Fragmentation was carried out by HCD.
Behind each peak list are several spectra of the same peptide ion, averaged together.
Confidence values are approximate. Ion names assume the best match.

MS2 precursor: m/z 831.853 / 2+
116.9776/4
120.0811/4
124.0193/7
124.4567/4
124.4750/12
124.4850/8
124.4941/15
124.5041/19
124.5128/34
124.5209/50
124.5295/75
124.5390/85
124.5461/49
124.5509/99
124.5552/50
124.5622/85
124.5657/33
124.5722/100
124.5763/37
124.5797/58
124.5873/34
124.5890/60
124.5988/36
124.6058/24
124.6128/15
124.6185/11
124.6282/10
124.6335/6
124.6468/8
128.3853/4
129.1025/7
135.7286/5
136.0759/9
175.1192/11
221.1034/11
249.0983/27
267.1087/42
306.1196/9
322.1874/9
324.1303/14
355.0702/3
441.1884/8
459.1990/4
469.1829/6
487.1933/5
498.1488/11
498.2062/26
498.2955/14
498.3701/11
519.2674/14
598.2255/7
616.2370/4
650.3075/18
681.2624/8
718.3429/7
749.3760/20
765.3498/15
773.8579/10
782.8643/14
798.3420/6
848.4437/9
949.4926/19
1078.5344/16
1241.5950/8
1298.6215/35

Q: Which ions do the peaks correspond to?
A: immonium F at 120.08, immonium Y at 136.08, y1 at 175.12, b2-H2O at 249.10, b2 at 267.11, b3-H2O at 306.12, y2 at 322.19, b3 at 324.13, a4 at 459.20, b4-H2O at 469.18, b4 at 487.19, y5-H3PO4 at 519.27, b5-H2O at 598.23, b5 at 616.24, y6-H3PO4 at 650.31, y13-H3PO4++ at 718.34, y7-H3PO4 at 749.38, precursor-H3PO4++ at 782.86, b7-H2O at 798.34, y8-H3PO4 at 848.44, y9-H3PO4 at 949.49, y10-H3PO4 at 1078.53, y11-H3PO4 at 1241.60, y12-H3PO4 at 1298.62

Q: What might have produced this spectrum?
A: EHGYETVVMGAS[Phospho]FR - confident, 99%

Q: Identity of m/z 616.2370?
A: Ion: b5. m/z: 616.2370. Corresponds to the first 5 residues (EHGYE), charge 1+.

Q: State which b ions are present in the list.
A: b2, b3, b4 and b5.

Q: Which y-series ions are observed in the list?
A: y1 and y2.

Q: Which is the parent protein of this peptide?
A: Transaldolase B (talB, P0A870), residues 215 to 228.